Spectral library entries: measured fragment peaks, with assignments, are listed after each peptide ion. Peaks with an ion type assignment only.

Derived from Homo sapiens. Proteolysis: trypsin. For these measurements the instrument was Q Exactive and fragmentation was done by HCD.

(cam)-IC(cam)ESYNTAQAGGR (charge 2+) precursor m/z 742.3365
[289.162,15] y3
[290.080,7] internal-C(cam)E
[303.148,24] a2
[331.144,30] b2
[360.199,18] y4
[377.112,7] internal-C(cam)ES
[460.186,17] b3
[488.258,14] y5
[529.207,9] b4-H2O
[547.220,12] b4
[559.293,19] y6
[660.339,22] y7
[774.386,46] y8
[920.432,6] y9-NH3
[937.448,48] y9
[1007.464,10] y10-NH3
[1024.477,82] y10
[1135.502,15] y11-H2O
[1153.521,100] y11
[1296.526,13] y12-NH3
[1313.551,86] y12
Est. probability: 90%